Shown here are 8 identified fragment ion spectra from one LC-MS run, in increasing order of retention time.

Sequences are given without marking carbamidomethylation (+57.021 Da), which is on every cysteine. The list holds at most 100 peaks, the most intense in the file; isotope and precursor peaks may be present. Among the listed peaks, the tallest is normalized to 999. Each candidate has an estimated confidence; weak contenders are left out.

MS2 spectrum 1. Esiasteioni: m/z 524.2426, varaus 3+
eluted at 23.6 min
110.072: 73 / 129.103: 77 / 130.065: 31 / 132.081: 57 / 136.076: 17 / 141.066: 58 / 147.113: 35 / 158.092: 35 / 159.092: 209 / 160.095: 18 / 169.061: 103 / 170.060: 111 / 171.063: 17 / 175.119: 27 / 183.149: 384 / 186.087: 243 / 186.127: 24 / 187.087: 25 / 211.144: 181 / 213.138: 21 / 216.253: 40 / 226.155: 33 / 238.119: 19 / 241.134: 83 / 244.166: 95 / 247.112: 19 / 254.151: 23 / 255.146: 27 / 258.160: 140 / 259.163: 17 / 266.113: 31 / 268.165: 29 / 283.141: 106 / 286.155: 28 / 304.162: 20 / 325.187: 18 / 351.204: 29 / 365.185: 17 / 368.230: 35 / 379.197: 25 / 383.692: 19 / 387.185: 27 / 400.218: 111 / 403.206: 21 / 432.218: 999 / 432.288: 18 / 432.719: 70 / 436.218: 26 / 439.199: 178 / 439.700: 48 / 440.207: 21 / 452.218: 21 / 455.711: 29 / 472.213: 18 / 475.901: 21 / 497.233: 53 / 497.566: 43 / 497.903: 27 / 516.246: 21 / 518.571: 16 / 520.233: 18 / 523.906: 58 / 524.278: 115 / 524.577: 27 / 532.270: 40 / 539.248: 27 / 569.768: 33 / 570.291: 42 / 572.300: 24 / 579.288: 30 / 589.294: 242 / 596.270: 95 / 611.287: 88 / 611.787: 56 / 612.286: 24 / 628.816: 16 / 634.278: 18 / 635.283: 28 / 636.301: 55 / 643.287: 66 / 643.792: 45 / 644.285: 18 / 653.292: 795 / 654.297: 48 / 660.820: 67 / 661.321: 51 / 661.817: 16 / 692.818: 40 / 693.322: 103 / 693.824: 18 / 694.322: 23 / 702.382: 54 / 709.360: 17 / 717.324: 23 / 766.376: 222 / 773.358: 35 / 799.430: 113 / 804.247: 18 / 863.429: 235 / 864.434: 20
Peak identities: 110.07 -> imm H | 129.10 -> y1-H2O+ | 147.11 -> y1+ | 159.09 -> imm W | 160.10 -> imm W isotope | 226.16 -> y2-H2O+ | 244.17 -> y2+ | 258.16 -> a2+ | 259.16 -> a2+ isotope | 286.16 -> b2+ | 387.19 -> y7++ | 455.71 -> y8++ | 518.57 -> p-NH3+++ | 520.23 -> y9++ | 569.77 -> y10++ | 572.30 -> y6-CH4SO+ | 611.29 -> y11-CH4SO++ | 611.79 -> y11-CH4SO++ isotope | 612.29 -> y11-CH4SO++ 2nd isotope | 634.28 -> y11-H2O++ | 636.30 -> y6+ | 643.29 -> y11++ | 643.79 -> y11++ isotope | 660.82 -> y12-CH4SO++ | 661.32 -> y12-CH4SO++ isotope | 661.82 -> y12-CH4SO++ 2nd isotope | 692.82 -> y12++ | 709.36 -> y7-CH4SO+ | 773.36 -> y7+
What it could be:
  WVM[Oxidation]VEHHSSAM[Oxidation]PK - good, 90%
Probable co-eluting peptide: ANPLGGSSM[Oxidation]AK/2 at m/z 524.76, with 186.09 -> b2+ | 283.14 -> b3+ | 365.19 -> y3+ | 452.22 -> y4+ | 539.25 -> y5+ | 596.27 -> y6+ | 653.29 -> y7+ | 766.38 -> y8+ | 863.43 -> y9+

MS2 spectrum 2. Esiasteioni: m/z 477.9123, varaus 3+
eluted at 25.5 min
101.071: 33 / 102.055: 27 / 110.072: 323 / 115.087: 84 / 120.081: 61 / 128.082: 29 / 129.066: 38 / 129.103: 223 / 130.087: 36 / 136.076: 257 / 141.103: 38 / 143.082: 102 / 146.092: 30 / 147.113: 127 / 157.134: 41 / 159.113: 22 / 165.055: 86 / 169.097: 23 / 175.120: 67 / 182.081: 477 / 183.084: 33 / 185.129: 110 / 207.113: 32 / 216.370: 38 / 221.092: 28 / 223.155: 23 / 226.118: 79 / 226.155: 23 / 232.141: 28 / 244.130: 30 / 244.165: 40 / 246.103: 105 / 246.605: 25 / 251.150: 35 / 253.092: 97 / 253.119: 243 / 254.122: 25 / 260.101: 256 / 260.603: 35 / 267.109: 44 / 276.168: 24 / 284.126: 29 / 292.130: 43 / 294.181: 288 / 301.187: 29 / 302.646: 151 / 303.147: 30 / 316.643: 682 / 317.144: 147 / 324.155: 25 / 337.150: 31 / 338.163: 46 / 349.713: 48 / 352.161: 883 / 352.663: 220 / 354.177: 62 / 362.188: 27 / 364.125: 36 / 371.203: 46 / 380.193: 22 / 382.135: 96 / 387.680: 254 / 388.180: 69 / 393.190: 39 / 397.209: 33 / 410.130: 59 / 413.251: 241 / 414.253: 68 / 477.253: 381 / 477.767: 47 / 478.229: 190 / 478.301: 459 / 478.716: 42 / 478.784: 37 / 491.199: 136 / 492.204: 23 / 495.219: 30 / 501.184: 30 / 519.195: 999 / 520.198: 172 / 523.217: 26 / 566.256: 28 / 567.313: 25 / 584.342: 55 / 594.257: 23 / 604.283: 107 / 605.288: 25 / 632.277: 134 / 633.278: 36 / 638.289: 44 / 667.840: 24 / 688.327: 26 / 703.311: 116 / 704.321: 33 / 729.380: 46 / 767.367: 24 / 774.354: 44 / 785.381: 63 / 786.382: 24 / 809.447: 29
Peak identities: 102.06 -> imm E | 110.07 -> imm H | 129.10 -> y1-H2O+ | 130.09 -> y1-NH3+ | 141.10 -> a2+ | 147.11 -> y1+ | 169.10 -> b2+ | 207.11 -> y3++ | 284.13 -> b3+ | 393.19 -> y7++ | 397.21 -> b4+ | 667.84 -> y12++ | 688.33 -> y6+ | 767.37 -> y7-H2O+ | 785.38 -> y7+ | 786.38 -> y7+ isotope
What it could be:
  PADLLHPTSSHEK - good, 90%

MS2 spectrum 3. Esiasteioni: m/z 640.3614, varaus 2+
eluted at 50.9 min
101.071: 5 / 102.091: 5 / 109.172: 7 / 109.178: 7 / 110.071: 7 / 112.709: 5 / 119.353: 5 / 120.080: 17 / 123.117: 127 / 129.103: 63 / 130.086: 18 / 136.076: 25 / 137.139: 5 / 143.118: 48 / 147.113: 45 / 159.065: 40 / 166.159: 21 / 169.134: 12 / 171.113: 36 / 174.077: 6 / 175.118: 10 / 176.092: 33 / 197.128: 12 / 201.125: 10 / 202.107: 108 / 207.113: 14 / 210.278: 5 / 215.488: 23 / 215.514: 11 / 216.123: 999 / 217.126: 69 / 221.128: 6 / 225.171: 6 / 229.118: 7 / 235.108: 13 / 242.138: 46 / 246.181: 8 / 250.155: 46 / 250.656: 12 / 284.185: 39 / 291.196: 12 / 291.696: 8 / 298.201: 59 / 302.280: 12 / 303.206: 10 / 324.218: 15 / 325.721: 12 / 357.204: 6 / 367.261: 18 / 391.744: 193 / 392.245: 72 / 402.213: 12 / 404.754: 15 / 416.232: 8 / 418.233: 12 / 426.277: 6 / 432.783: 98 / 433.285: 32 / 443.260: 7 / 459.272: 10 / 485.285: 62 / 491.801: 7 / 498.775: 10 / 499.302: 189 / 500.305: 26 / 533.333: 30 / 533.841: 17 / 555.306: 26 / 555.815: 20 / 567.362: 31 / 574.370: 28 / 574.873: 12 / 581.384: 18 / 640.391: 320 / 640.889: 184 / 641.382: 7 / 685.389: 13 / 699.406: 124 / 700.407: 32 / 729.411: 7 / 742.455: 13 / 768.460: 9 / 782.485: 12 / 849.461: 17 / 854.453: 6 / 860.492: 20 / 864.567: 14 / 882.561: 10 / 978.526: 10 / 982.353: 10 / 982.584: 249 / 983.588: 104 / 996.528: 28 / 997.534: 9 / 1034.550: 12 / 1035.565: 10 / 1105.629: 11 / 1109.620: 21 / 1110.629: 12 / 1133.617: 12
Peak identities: 101.07 -> imm Q | 120.08 -> imm F | 129.10 -> y1-H2O+ | 130.09 -> y1-NH3+ | 143.12 -> a2+ | 147.11 -> y1+ | 171.11 -> b2+ | 246.18 -> y2+ | 303.21 -> y3+ | 416.23 -> b7-H2O++ | 498.78 -> y8++ | 555.31 -> y9++ | 849.46 -> b7+ | 978.53 -> y8-H2O+ | 996.53 -> y8+ | 997.53 -> y8+ isotope | 1034.55 -> b9+ | 1109.62 -> y9+ | 1110.63 -> y9+ isotope | 1133.62 -> b10+
What it could be:
  AVIFDRFQGVK - good, 90%

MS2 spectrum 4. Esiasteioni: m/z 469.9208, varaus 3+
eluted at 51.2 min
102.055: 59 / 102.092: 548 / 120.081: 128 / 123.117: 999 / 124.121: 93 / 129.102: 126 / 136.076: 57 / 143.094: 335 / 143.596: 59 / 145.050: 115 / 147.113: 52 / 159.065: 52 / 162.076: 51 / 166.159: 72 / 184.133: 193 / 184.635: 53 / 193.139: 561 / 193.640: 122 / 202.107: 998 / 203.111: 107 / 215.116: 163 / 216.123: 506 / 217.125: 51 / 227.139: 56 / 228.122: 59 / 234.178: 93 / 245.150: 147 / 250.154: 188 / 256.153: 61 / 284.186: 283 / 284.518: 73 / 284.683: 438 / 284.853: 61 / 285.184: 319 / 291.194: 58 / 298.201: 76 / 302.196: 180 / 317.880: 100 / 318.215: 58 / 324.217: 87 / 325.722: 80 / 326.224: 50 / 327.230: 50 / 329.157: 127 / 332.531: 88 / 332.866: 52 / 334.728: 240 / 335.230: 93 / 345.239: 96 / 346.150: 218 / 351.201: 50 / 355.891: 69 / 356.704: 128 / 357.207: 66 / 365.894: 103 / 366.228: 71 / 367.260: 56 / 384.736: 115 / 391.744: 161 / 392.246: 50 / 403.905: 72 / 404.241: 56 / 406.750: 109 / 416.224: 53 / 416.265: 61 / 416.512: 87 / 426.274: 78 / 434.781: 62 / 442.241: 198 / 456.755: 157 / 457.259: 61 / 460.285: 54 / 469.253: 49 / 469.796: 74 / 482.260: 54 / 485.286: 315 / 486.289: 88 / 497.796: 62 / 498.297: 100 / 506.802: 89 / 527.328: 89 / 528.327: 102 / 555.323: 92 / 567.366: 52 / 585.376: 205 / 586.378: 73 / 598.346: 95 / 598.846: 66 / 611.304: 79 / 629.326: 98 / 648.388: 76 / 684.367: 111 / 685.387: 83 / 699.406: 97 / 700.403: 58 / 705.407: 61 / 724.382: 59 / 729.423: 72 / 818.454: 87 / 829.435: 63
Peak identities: 102.06 -> imm E | 129.10 -> y1-H2O+ | 136.08 -> imm Y | 147.11 -> y1+ | 329.16 -> b3+ | 442.24 -> b4+ | 482.26 -> y4+ | 527.33 -> a5+ | 555.32 -> b5+ | 611.30 -> y5+ | 684.37 -> b6+ | 724.38 -> y6+
What it could be:
  RGDLLEIEYTAK - good, 90%

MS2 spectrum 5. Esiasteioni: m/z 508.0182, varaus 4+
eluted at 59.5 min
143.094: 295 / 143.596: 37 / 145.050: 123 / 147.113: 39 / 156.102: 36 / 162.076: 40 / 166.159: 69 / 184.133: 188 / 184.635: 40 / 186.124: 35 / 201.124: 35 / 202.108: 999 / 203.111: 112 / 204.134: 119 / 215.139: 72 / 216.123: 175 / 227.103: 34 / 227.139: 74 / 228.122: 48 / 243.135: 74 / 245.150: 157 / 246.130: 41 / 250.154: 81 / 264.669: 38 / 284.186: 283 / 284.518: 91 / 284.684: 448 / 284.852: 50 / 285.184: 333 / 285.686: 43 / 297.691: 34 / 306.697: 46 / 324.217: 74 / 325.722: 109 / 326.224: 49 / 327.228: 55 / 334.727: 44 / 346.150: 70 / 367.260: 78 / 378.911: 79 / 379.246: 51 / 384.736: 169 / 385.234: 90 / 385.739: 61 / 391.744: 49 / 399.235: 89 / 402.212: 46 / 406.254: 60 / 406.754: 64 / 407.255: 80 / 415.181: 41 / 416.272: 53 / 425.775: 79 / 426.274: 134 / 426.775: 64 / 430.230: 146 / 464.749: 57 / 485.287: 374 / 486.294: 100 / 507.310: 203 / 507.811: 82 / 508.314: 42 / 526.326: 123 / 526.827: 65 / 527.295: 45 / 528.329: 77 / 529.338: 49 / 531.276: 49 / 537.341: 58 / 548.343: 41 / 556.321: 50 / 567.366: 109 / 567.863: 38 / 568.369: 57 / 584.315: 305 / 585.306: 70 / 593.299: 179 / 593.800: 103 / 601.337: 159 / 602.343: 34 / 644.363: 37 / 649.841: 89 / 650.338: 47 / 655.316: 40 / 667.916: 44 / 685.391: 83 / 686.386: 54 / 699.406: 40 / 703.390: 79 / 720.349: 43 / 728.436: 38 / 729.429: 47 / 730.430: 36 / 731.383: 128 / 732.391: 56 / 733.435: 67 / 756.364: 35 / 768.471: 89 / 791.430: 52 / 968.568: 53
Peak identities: 147.11 -> y1+ | 186.12 -> y2-H2O+ | 204.13 -> y2+ | 399.24 -> b3+ | 430.23 -> y4+ | 464.75 -> y8++ | 527.30 -> b4+ | 531.28 -> y5+ | 556.32 -> a5+ | 584.32 -> b5+ | 593.30 -> y11++ | 593.80 -> y11++ isotope | 644.36 -> y6+ | 649.84 -> y12++ | 650.34 -> y12++ isotope | 703.39 -> a6+ | 731.38 -> b6+ | 732.39 -> b6+ isotope | 791.43 -> y7+
What it could be:
  RLEQGFLGAEHFLTPEGK - firm, 99%

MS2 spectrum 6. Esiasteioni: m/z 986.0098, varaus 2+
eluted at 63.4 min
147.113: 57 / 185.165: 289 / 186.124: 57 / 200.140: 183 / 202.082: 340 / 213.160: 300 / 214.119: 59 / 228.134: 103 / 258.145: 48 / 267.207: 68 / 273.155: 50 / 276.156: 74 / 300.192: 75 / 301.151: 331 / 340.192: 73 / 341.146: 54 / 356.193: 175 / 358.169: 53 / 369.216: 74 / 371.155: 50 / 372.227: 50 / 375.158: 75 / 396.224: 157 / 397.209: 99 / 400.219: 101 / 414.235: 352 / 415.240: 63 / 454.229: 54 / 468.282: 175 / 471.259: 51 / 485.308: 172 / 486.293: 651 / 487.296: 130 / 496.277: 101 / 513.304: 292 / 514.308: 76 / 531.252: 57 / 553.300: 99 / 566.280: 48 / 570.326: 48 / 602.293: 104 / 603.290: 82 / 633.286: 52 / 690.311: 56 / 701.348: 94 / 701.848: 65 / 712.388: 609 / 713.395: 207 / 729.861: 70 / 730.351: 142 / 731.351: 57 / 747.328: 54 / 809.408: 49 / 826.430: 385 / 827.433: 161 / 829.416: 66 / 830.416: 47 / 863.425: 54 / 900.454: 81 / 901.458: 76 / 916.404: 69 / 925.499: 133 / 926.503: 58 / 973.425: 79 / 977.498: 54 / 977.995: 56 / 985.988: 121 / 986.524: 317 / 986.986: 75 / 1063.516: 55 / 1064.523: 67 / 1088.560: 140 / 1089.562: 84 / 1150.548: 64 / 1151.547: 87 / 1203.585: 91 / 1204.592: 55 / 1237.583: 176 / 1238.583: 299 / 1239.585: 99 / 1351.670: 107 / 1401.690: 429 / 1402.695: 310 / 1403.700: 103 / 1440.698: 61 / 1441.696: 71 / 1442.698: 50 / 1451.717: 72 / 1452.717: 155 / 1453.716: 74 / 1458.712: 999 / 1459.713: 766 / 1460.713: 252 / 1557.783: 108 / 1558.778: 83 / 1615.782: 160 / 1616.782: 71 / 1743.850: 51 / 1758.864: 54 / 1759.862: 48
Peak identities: 147.11 -> y1+ | 185.17 -> a2+ | 186.12 -> internal NV-CO | 202.08 -> internal SN | 213.16 -> b2+ | 214.12 -> internal NV | 258.15 -> y2-H2O+ | 276.16 -> y2+ | 300.19 -> b3+ | 301.15 -> internal VSN | 341.15 -> internal NPE | 358.17 -> internal SNVG | 371.16 -> internal GPTD | 396.22 -> b4-H2O+ | 397.21 -> b4-NH3+ | 400.22 -> internal VSNV | 414.24 -> b4+ | 415.24 -> b4+ isotope | 468.28 -> y4-H2O+ | 485.31 -> a5+ | 486.29 -> y4+ | 487.30 -> y4+ isotope | 496.28 -> b5-NH3+ | 513.30 -> b5+ | 514.31 -> b5+ isotope | 553.30 -> b6-NH3+ | 566.28 -> internal PEPLE | 570.33 -> b6+ | 602.29 -> y10++ | 690.31 -> internal PTDYVN | 701.35 -> y12++ | 701.85 -> y12++ isotope | 712.39 -> y6+ | 713.40 -> y6+ isotope | 729.86 -> y13++ | 809.41 -> y7-NH3+ | 826.43 -> y7+ | 827.43 -> y7+ isotope | 925.50 -> y8+ | 926.50 -> y8+ isotope | 977.50 -> p-NH3++ | 978.00 -> p-NH3++ isotope | 1088.56 -> y9+ | 1089.56 -> y9+ isotope | 1203.59 -> y10+ | 1204.59 -> y10+ isotope | 1401.69 -> y12+ | 1402.70 -> y12+ isotope | 1403.70 -> y12+ 2nd isotope | 1440.70 -> y13-H2O+ | 1441.70 -> y13-NH3+ | 1442.70 -> y13-NH3+ isotope | 1458.71 -> y13+ | 1459.71 -> y13+ isotope | 1460.71 -> y13+ 2nd isotope | 1557.78 -> y14+ | 1558.78 -> y14+ isotope | 1758.86 -> y16+ | 1759.86 -> y16+ isotope
What it could be:
  LVSNVGPTDYVNPEPLEK - firm, 99%

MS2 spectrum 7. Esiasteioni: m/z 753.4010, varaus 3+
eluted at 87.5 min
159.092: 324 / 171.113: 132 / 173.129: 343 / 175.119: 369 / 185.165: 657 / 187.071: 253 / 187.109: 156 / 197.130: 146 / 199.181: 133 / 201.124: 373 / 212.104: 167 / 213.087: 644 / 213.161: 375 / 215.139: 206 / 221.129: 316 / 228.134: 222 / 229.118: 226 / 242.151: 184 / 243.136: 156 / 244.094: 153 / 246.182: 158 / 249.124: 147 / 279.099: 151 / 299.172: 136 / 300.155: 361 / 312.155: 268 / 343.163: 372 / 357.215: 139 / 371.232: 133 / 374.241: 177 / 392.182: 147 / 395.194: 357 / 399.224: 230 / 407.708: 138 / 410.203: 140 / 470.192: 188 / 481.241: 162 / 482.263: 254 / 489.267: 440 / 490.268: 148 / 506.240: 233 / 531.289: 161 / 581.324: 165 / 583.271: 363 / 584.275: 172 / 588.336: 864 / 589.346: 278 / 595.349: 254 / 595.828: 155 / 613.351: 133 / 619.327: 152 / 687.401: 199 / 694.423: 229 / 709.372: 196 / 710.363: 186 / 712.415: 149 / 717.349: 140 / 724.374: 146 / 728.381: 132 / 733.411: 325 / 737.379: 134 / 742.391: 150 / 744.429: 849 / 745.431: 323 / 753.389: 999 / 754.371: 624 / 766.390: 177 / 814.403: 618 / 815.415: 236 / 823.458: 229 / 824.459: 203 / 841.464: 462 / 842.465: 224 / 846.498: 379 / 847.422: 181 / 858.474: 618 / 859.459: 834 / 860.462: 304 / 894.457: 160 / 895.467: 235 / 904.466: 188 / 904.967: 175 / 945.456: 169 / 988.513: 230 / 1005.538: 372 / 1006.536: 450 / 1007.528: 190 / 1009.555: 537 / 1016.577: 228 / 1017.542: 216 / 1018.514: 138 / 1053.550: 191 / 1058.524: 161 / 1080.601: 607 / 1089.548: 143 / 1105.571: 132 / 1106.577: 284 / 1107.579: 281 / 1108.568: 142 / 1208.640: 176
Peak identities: 185.17 -> a2+ | 213.16 -> b2+ | 246.18 -> y2+ | 300.16 -> internal LGE | 312.16 -> internal PDV | 343.16 -> internal VDQ | 357.22 -> y3-NH3+ | 371.23 -> a4+ | 374.24 -> y3+ | 399.22 -> b4+ | 489.27 -> y4+ | 490.27 -> y4+ isotope | 588.34 -> y5+ | 595.35 -> b6-H2O+ | 613.35 -> b6+ | 687.40 -> y6+ | 694.42 -> b7-H2O+ | 709.37 -> y13++ | 712.42 -> b7+ | 744.43 -> y7+ | 745.43 -> y7+ isotope | 823.46 -> b8-H2O+ | 824.46 -> b8-H2O+ isotope | 841.46 -> b8+ | 842.47 -> b8+ isotope | 858.47 -> y8+ | 988.51 -> y9-NH3+ | 1005.54 -> y9+ | 1006.54 -> y9+ isotope | 1053.55 -> b10+ | 1089.55 -> y10-NH3+ | 1106.58 -> y10+ | 1107.58 -> y10+ isotope
What it could be:
  VLGELTVEPDVTFNGVVDQVK - firm, 99%
Probable co-eluting peptide: NPEEIPFTSTGAEYVCESTGAFLTEEK/4 at m/z 752.35, with 212.10 -> b2+ | 470.19 -> b4+ | 583.27 -> b5+ | 619.33 -> y5+ | 894.46 -> y8+

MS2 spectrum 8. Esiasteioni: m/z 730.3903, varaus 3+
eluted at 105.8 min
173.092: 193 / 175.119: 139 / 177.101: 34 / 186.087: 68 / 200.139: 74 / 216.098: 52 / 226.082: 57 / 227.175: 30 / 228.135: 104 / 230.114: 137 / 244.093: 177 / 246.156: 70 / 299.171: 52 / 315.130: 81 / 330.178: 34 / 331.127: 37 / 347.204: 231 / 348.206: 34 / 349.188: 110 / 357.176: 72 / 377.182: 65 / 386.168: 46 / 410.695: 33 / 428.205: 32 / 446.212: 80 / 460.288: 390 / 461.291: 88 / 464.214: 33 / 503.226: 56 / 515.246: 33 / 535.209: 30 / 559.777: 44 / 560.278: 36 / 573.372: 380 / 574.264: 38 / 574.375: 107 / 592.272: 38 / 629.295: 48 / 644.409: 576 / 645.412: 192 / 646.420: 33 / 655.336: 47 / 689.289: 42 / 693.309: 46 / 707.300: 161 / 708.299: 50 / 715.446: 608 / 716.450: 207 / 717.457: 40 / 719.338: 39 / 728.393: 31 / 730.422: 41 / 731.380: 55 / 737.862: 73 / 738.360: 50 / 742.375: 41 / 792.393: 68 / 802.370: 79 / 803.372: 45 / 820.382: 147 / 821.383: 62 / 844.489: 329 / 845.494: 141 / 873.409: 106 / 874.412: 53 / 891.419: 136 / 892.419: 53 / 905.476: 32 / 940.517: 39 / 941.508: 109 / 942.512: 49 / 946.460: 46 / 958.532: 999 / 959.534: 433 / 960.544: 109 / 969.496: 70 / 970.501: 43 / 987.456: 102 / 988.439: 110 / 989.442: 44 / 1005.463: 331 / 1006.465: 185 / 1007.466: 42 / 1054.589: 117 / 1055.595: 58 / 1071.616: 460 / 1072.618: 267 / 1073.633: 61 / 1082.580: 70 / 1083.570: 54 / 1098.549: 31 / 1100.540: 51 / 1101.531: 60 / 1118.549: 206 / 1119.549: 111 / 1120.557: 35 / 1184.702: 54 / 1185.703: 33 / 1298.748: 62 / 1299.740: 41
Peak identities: 173.09 -> b2+ | 175.12 -> y1+ | 186.09 -> internal AN | 200.14 -> internal NI-CO | 216.10 -> internal SGA | 226.08 -> internal NE-H2O | 227.18 -> internal IL | 228.14 -> internal NI | 230.11 -> b3+ | 244.09 -> internal NE | 246.16 -> y2+ | 299.17 -> internal LAN | 315.13 -> internal NEA | 330.18 -> y3-NH3+ | 331.13 -> internal SGAD | 347.20 -> y3+ | 348.21 -> y3+ isotope | 349.19 -> a4+ | 357.18 -> internal LNE | 377.18 -> b4+ | 386.17 -> internal NEAA | 460.29 -> y4+ | 461.29 -> y4+ isotope | 464.21 -> b5+ | 503.23 -> b6-H2O+ | 573.37 -> y5+ | 574.26 -> b7-H2O+ | 574.38 -> y5+ isotope | 592.27 -> b7+ | 644.41 -> y6+ | 645.41 -> y6+ isotope | 646.42 -> y6+ 2nd isotope | 689.29 -> b8-H2O+ | 707.30 -> b8+ | 708.30 -> b8+ isotope | 715.45 -> y7+ | 716.45 -> y7+ isotope | 717.46 -> y7+ 2nd isotope | 792.39 -> a9+ | 802.37 -> b9-H2O+ | 803.37 -> b9-H2O+ isotope | 820.38 -> b9+ | 821.38 -> b9+ isotope | 844.49 -> y8+ | 845.49 -> y8+ isotope | 873.41 -> b10-H2O+ | 874.41 -> b10-H2O+ isotope | 891.42 -> b10+ | 892.42 -> b10+ isotope | 940.52 -> y9-H2O+ | 941.51 -> y9-NH3+ | 942.51 -> y9-NH3+ isotope | 958.53 -> y9+ | 959.53 -> y9+ isotope | 960.54 -> y9+ 2nd isotope | 987.46 -> b11-H2O+ | 988.44 -> b11-NH3+ | 989.44 -> b11-NH3+ isotope | 1005.46 -> b11+ | 1006.47 -> b11+ isotope | 1007.47 -> b11+ 2nd isotope | 1054.59 -> y10-NH3+ | 1055.60 -> y10-NH3+ isotope | 1071.62 -> y10+ | 1072.62 -> y10+ isotope | 1100.54 -> b12-H2O+ | 1101.53 -> b12-NH3+ | 1118.55 -> b12+ | 1119.55 -> b12+ isotope | 1120.56 -> b12+ 2nd isotope | 1184.70 -> y11+ | 1185.70 -> y11+ isotope | 1298.75 -> y12+ | 1299.74 -> y12+ isotope
What it could be:
  TAGFSGADLANILNEAAILTAR - firm, 99%

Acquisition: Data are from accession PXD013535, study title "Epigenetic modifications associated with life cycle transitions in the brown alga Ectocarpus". In terms of species, the sample is from Ectocarpus siliculosus. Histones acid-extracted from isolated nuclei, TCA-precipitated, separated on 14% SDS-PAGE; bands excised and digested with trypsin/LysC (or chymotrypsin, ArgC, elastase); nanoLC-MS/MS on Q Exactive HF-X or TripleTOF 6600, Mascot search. The sample: strain: Ec32; material: histones from isolated nuclei; extract: acid-extracted histones, SDS-PAGE gel band, protease digest. Digestion protease: trypsin. MS instrument: Q Exactive HF-X | fragmentation: HCD.